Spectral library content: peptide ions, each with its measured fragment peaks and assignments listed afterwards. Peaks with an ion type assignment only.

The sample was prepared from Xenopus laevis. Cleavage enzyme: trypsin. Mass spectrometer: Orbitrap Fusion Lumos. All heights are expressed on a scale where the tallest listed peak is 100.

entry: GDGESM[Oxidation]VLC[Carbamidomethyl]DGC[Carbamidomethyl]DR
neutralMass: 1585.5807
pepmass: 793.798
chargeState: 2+
mz: [895.3367, 782.2544, 507.1971, 175.1184, 187.0709, 235.0743, 994.4099, 230.0766, 173.0558, 622.2233, 334.1440, 290.1469, 159.0760, 1164.4790, 341.1100, 359.1198, 247.1129, 219.1164]
intensity: [100, 95, 84, 56, 56, 46, 44, 29, 29, 29, 14, 13, 12, 11, 11, 11, 10, 8]
label: ["y7", "y6", "y4", "y1", "GE internal", "SM[Oxidation] internal", "y8", "b3", "b2", "y5", "SM[Oxidation]V internal", "y2", "GE-CO internal", "y10-CH4SO", "b4-H2O", "b4", "M[Oxidation]V internal", "M[Oxidation]V-CO internal"]
Probability correct: 0.99

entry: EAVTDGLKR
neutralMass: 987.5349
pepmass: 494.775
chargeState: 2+
mz: [201.0870, 689.3929, 173.0921, 175.1190, 473.3193, 183.0764, 588.3465, 282.1454, 201.1230, 485.7682, 788.4603, 173.1285, 183.1128, 300.1559, 383.1928, 345.2010, 102.0550, 394.7348, 143.1179, 303.2141, 171.1128, 217.0822, 274.1039]
intensity: [100, 55, 49, 44, 34, 28, 25, 17, 17, 17, 16, 16, 12, 11, 10, 10, 9, 9, 8, 8, 6, 6, 3]
label: ["b2", "y6", "a2", "y1", "y4", "b2-H2O", "y5", "b3-H2O", "VT internal", "precursor-H2O²⁺", "y7", "VT-CO internal", "VT-H2O internal", "b3", "b4-H2O", "y6²⁺", "a1", "y7²⁺", "AV-CO internal", "y2", "AV internal", "TD internal", "TDG internal"]
Probability correct: 0.99